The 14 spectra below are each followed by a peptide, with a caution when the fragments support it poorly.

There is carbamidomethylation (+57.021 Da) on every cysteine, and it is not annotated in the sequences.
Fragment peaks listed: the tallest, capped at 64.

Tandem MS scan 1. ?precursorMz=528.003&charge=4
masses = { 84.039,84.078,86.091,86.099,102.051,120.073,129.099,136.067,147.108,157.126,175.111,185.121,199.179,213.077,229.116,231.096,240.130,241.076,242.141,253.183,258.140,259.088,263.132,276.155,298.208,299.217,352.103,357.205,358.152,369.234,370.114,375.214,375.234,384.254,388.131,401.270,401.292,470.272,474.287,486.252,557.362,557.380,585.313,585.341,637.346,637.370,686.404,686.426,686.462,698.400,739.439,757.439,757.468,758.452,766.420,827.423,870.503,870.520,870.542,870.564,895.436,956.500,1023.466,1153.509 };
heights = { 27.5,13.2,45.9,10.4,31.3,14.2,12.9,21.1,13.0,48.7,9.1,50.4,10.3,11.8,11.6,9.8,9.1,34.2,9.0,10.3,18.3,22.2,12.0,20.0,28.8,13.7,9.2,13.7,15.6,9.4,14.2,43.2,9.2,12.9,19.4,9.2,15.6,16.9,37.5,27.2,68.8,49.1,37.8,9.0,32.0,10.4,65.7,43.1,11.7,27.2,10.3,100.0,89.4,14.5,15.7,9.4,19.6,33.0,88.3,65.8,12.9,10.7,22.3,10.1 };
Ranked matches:
* KVEEVLEEEEEEYVVEK (confidence 0.90)
Share of listed intensity explained: 19% | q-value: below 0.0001 | Taxon: Homo sapiens | Residues the ladder does not order: K1-E3, E16-K17
Assigned peaks: 375.214 -> y3 | 585.313 -> b5 | 474.287 -> y4 | 637.346 -> y5 | 486.252 -> b4 | 698.400 -> b6 | 276.155 -> y2 | 258.140 -> y2-H2O | 357.205 -> b3 | 129.099 -> y1-H2O | 895.436 -> y7 | 956.500 -> b8 | 1153.509 -> y9

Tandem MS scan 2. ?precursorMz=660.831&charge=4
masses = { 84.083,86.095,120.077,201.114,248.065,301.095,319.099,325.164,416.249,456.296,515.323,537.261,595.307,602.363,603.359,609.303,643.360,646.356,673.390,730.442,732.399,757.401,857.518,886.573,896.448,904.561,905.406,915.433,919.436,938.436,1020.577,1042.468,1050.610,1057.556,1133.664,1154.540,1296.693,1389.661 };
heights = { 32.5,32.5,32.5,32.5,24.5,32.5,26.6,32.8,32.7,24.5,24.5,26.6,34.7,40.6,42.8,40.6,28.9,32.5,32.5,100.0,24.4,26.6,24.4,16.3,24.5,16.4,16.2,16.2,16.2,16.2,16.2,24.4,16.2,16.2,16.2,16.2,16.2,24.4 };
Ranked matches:
* ASCFPSSFSNVWHLYALASVLQR (confidence 0.90)
Share of listed intensity explained: 21% | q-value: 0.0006 | Taxon: Homo sapiens | Residues the ladder does not order: A1-H13, A16-L17, V20-R23
Assigned peaks: 602.363 -> y5 | 86.095 -> L/I immonium | 301.095 -> b3-H2O | 673.390 -> y6 | 515.323 -> y4 | 857.518 -> y8 | 1020.577 -> y9 | 1133.664 -> y10

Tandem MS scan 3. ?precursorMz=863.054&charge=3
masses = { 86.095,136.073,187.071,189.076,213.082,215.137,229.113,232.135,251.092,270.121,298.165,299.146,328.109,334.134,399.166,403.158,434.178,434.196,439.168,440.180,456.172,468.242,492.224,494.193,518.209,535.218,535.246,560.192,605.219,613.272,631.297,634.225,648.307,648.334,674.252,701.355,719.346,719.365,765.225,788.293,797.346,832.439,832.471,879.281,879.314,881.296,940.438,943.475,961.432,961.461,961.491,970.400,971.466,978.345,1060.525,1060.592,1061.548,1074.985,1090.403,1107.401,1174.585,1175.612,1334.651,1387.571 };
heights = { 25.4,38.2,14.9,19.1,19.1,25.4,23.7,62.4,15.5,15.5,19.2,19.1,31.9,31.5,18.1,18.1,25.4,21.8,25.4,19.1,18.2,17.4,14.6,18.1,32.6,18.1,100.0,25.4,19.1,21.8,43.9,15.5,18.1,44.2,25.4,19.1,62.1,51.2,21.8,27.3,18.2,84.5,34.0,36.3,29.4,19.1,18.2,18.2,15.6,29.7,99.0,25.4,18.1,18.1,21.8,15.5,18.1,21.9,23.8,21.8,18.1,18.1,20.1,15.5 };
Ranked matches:
* STYSPLPDDYNCNVELALTSDGR (confidence 0.90)
Share of listed intensity explained: 38% | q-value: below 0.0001 | Taxon: Homo sapiens | Residues the ladder does not order: S1-S4, P5-N11, N13-V14, S20-R23
Assigned peaks: 535.246 -> y5 | 961.491 -> y9 | 832.439 -> y8 | 719.365 -> y7 | 648.334 -> y6 | 631.297 -> b6-H2O | 136.073 -> Y immonium | 334.134 -> b3-H2O | 86.095 -> L/I immonium | 1074.985 -> y19^2 | 434.196 -> y4 | 1334.651 -> y12 | 605.219 -> internal PDDYN | 701.355 -> y7-H2O | 943.475 -> y9-H2O | 1174.585 -> y11 | 961.432 -> y17-NH3^2

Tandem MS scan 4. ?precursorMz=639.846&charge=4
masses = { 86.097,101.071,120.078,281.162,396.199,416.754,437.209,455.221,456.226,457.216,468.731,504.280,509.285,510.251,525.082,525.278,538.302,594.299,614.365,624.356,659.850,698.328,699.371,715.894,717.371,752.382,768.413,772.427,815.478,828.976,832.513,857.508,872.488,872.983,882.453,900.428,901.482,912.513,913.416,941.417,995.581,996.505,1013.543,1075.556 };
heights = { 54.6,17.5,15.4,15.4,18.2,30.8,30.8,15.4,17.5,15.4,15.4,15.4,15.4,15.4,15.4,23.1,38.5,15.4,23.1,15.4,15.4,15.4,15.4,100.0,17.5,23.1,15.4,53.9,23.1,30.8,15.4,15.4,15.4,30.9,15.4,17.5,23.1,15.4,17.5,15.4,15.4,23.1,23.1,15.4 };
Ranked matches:
* QLTEMLPSILNQLGADSLTSLRR (confidence 0.90)
Share of listed intensity explained: 53% | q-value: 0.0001 | Taxon: Homo sapiens | Residues the ladder does not order: Q1-P7, N11-L13, G14-D16, S17-R23
Assigned peaks: 715.894 -> y13^2 | 86.097 -> L/I immonium | 772.427 -> y14^2 | 538.302 -> y10^2 | 872.983 -> y16^2 13C | 416.754 -> y7^2 | 828.976 -> y15^2 | 614.365 -> y5-H2O | 815.478 -> y7-NH3 | 996.505 -> b9-NH3 | 1013.543 -> b9 | 101.071 -> a1 | 455.221 -> b4-NH3 | 832.513 -> y7 | 872.488 -> y16^2 | 882.453 -> b8-H2O | 912.513 -> y17-NH3^2

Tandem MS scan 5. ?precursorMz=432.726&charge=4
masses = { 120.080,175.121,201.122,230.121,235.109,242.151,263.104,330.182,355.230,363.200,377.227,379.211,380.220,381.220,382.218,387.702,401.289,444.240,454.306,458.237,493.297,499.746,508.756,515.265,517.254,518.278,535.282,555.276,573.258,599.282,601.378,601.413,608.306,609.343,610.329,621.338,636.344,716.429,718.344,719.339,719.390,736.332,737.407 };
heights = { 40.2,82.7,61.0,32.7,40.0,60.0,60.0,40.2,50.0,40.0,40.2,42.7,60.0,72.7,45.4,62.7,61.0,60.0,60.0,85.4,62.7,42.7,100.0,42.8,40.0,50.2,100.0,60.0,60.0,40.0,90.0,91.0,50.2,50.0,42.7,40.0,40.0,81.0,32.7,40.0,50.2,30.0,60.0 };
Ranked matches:
* IQLVEEELDRAQER (confidence 0.99)
Share of listed intensity explained: 23% | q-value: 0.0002 | Residues the ladder does not order: I1-Q2, R10-E13
Assigned peaks: 508.756 -> y8^2 | 175.121 -> y1 | 387.702 -> y6^2 | 242.151 -> b2 | 444.240 -> y7^2 | 454.306 -> b4 | 355.230 -> b3 | 499.746 -> y8-H2O^2 | 330.182 -> y5^2

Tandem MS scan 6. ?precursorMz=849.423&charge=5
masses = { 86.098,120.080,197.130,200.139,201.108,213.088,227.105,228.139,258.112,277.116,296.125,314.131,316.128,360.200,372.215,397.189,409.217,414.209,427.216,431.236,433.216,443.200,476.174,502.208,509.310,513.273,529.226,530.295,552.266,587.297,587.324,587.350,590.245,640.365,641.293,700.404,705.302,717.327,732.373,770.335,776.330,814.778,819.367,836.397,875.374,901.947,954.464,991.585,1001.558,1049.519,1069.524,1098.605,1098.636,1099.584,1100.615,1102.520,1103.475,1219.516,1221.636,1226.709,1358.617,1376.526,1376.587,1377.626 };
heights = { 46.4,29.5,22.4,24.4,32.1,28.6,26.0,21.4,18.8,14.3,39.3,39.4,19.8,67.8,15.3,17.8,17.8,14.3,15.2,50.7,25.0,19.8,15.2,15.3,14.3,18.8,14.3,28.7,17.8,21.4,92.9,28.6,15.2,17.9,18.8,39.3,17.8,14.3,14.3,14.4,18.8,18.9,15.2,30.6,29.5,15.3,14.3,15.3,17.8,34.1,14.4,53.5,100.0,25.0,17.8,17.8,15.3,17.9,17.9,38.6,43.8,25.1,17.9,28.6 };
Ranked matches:
* IDSYQEPFTHSAPESIPDTFEDAVNILKPSTIIGVAGAGR (confidence 0.60)
Assigned peaks: 1098.636 -> y12 | 587.324 -> y7 | 360.200 -> y4 | 431.236 -> y5 | 86.098 -> L/I immonium | 1358.617 -> b12-H2O | 314.131 -> internal PES | 700.404 -> y8 | 1226.709 -> y13 | 120.080 -> F immonium | 530.295 -> y6 | 513.273 -> y6-NH3 | 1376.587 -> b12 | 1001.558 -> y11 | 427.216 -> internal PESI | 590.245 -> b5-NH3 | 414.209 -> y5-NH3

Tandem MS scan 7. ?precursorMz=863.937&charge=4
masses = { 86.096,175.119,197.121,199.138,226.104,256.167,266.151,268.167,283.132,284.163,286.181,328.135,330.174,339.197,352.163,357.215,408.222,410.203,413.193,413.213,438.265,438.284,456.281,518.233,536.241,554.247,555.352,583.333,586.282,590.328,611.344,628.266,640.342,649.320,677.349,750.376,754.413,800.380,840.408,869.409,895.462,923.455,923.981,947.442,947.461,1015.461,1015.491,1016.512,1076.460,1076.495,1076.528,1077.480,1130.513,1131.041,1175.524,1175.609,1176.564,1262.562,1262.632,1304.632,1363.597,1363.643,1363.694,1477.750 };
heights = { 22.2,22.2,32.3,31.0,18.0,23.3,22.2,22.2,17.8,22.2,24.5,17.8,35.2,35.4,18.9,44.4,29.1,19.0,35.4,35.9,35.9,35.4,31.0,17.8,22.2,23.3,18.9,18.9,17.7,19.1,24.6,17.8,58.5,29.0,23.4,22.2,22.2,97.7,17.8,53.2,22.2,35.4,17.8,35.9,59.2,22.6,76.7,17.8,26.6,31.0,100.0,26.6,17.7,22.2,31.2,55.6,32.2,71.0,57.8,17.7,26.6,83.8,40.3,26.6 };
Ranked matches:
* VVSIGVPVSELLDDPSGPAGSLTSVEFCGGTHLR (confidence 0.90)
Share of listed intensity explained: 34% | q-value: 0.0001 | Taxon: Homo sapiens | Residues the ladder does not order: V1-S3, I4-G5, P7-L12, P15-S16, G17-L22, T23-V25, C28-G29, G30-L33
Assigned peaks: 800.380 -> y7 | 1363.643 -> y12 | 1015.491 -> y20^2 | 947.461 -> y8 | 357.215 -> internal VSIG | 438.265 -> b5-H2O | 923.455 -> y18^2 | 456.281 -> b5 | 1076.495 -> y9 | 286.181 -> b3 | 268.167 -> b3-H2O | 86.096 -> L/I immonium | 175.119 -> y1 | 266.151 -> internal PVS-H2O | 284.163 -> internal PVS | 410.203 -> internal PSGPA | 555.352 -> b6 | 583.333 -> y5 | 1130.513 -> y22^2

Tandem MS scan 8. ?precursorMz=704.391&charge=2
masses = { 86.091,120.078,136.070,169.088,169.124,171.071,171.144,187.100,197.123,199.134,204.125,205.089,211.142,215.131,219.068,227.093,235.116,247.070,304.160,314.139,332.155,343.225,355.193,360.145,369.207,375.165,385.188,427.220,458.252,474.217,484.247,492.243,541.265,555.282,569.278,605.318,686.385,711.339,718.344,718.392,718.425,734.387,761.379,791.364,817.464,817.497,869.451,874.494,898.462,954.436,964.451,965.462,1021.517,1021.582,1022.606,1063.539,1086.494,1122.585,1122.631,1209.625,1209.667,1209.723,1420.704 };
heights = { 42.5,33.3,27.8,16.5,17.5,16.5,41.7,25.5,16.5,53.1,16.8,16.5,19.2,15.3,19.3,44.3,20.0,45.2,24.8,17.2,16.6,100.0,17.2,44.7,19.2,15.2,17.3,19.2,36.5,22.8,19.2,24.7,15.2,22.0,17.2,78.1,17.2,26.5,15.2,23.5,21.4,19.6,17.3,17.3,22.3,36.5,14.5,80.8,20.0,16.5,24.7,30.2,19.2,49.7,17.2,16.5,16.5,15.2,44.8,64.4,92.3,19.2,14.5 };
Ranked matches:
* VVSTFGVIFDPVK (confidence 0.99)
Share of listed intensity explained: 28% | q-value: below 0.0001 | Taxon: Homo sapiens | Residues the ladder does not order: D10-K13
Assigned peaks: 1209.667 -> y11 | 874.494 -> y8 | 605.318 -> y5 | 1021.582 -> y9 | 1122.631 -> y10 | 458.252 -> y4 | 817.497 -> y7 | 120.078 -> F immonium | 718.425 -> y6 | 369.207 -> b4-H2O

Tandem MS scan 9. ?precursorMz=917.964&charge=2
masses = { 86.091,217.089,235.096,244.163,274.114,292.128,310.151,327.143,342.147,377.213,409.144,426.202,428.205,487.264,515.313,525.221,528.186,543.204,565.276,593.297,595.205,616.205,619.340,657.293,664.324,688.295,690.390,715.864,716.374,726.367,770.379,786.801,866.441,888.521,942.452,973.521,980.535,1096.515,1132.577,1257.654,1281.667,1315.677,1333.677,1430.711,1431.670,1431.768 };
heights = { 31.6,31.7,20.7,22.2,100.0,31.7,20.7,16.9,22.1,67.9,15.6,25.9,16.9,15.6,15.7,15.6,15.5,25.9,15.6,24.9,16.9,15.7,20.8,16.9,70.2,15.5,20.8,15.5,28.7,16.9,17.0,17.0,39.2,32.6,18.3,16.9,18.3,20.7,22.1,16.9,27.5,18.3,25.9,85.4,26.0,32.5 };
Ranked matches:
* FSGLPSNDEPILSFSPK (confidence 0.90)
Share of listed intensity explained: 31% | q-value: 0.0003 | Taxon: Homo sapiens | Residues the ladder does not order: F1-G3, S6-N7, D8-E9, P10-S15, P16-K17
Assigned peaks: 274.114 -> b3-H2O | 1430.711 -> y13 | 888.521 -> y8 | 292.128 -> b3 | 543.204 -> internal PSNDE | 1333.677 -> y12 | 244.163 -> y2 | 1132.577 -> y10 | 1315.677 -> y12-H2O | 715.864 -> y13^2

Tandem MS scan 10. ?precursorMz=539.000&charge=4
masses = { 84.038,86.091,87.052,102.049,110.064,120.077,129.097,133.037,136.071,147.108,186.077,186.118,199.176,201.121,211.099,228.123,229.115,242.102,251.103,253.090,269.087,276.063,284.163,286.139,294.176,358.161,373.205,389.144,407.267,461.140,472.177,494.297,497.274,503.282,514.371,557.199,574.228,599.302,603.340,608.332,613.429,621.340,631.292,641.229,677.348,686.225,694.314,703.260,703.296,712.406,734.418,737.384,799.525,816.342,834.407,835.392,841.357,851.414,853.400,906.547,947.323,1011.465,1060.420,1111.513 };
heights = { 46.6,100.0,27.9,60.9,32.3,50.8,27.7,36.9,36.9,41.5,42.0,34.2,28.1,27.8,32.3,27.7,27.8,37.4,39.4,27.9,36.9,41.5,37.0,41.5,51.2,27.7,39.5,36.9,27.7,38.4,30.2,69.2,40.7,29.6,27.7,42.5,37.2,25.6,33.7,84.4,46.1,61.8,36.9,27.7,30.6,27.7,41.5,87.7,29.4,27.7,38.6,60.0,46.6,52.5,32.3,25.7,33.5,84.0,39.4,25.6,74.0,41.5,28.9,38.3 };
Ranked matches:
* GQCDLELINVCNENSLFK (confidence 0.99)
Share of listed intensity explained: 31% | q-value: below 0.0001 | Taxon: Homo sapiens | Residues the ladder does not order: G1-D4, I8-V10, F17-K18
Assigned peaks: 703.260 -> b6 | 608.332 -> y5 | 851.414 -> y7 | 494.297 -> y4 | 737.384 -> y6 | 816.342 -> b7 | 294.176 -> y2 | 120.077 -> F immonium | 557.199 -> b5-NH3 | 1011.465 -> y8 | 461.140 -> b4 | 574.228 -> b5 | 389.144 -> internal CDL | 834.407 -> y7-NH3 | 407.267 -> y3 | 686.225 -> b6-NH3

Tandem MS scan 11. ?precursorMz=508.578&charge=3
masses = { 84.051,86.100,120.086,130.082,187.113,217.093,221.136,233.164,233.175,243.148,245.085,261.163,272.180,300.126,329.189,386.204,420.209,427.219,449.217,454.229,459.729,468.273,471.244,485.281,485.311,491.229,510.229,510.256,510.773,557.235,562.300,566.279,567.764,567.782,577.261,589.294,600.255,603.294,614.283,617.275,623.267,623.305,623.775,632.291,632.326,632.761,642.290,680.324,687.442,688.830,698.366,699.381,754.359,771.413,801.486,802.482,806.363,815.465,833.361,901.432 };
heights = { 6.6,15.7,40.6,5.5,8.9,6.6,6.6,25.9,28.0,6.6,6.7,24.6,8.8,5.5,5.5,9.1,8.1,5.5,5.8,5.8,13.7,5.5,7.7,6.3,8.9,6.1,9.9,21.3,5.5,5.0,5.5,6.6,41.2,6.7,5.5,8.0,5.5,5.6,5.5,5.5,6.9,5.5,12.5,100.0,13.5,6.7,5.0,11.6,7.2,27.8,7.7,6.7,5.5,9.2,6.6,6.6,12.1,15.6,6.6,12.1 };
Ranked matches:
* FLEDTFGNDGRPR (confidence 0.99)
Share of listed intensity explained: 45% | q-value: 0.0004 | Taxon: Homo sapiens | Residues the ladder does not order: G7-D9, G10-R13
Assigned peaks: 632.291 -> y11^2 | 567.764 -> y10^2 | 688.830 -> y12^2 | 233.164 -> a2 | 261.163 -> b2 | 510.256 -> y9^2 | 459.729 -> y8^2 | 623.775 -> y11-NH3^2 | 901.432 -> y8-NH3 | 680.324 -> y12-NH3^2 | 386.204 -> y7^2 | 243.148 -> y4^2 | 754.359 -> y7-NH3 | 468.273 -> y4-NH3

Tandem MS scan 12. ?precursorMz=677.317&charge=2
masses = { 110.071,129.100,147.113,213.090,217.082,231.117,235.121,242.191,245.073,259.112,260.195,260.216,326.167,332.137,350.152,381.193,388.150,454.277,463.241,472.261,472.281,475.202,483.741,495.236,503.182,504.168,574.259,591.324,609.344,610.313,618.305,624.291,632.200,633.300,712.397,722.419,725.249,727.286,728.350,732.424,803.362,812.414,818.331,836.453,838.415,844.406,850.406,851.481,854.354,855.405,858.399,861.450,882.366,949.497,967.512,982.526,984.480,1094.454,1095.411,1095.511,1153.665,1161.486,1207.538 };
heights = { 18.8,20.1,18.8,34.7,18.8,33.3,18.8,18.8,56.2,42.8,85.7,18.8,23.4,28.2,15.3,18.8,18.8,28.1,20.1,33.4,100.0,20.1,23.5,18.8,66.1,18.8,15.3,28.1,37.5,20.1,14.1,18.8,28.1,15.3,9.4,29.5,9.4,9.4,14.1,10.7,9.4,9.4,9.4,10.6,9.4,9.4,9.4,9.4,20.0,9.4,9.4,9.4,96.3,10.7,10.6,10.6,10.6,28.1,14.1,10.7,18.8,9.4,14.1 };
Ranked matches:
* (-17.03)-QFEDELHPDLK (confidence 0.99)
Share of listed intensity explained: 50% | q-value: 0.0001 | Taxon: Homo sapiens | Residues the ladder does not order: Q1-F2, P8-D9
Assigned peaks: 472.281 -> y4 | 882.366 -> b7 | 260.195 -> y2 | 503.182 -> b4 | 259.112 -> b2 | 609.344 -> y5 | 213.090 -> internal PD | 231.117 -> a2 | 722.419 -> y6 | 591.324 -> y5-H2O | 1094.454 -> b9 | 483.741 -> y8^2 | 388.150 -> b3 | 110.071 -> H immonium | 147.113 -> y1 | 235.121 -> internal HP | 1207.538 -> b10 | 1095.511 -> y9 | 727.286 -> b6-H2O

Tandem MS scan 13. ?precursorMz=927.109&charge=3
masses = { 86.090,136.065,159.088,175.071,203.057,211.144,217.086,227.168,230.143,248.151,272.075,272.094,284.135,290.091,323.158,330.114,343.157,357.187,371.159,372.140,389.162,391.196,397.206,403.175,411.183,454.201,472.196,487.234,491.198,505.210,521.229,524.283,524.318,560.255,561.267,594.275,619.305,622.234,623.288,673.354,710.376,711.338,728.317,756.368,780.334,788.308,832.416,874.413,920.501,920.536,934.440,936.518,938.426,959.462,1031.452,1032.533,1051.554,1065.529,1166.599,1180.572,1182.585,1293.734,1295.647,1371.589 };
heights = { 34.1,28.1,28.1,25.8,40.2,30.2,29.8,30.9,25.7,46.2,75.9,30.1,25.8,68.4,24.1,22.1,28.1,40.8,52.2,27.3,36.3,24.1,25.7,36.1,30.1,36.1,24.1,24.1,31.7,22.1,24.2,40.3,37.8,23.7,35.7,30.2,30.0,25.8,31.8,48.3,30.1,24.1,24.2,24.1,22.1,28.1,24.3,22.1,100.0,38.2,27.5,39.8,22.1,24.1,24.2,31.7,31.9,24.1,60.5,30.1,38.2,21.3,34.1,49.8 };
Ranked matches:
* SDSVTDSGPTFNYLLDM(+15.99)PLWYLTK (confidence 0.85)
Share of listed intensity explained: 17% | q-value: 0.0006 | Taxon: Homo sapiens | Residues the ladder does not order: S1-V4, T5-Y13, D16-M17, P18-L19, Y21-K24
Assigned peaks: 371.159 -> b4-H2O | 1371.589 -> b13 | 920.536 -> y7 | 1182.585 -> y9 | 524.318 -> y4 | 389.162 -> b4 | 1295.647 -> y10 | 710.376 -> y5 | 175.071 -> a2 | 472.196 -> b5-H2O

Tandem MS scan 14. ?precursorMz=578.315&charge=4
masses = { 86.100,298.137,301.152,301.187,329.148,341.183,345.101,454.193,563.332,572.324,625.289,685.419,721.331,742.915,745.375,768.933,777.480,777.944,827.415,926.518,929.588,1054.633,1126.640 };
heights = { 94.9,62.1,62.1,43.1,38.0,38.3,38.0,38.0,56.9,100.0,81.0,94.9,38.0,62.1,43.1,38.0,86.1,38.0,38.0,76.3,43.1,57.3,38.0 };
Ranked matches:
* ESVQQAIASGITAQQIIHFLR (confidence 0.90)
Share of listed intensity explained: 48% | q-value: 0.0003 | Taxon: Homo sapiens | Residues the ladder does not order: E1-I7, S9-T12, Q14-I16, H18-R21
Assigned peaks: 572.324 -> y4 | 685.419 -> y5 | 625.289 -> b6-H2O | 298.137 -> b3-H2O | 301.152 -> internal TAQ | 1054.633 -> y8 | 563.332 -> y9^2 | 768.933 -> y14-H2O^2 | 777.944 -> y14^2 | 827.415 -> b8

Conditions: The sample material stems from Homo sapiens. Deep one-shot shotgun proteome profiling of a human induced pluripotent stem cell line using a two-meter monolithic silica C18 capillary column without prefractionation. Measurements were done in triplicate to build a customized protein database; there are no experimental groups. The proteins had been digested by trypsin. Instrument: TripleTOF 5600.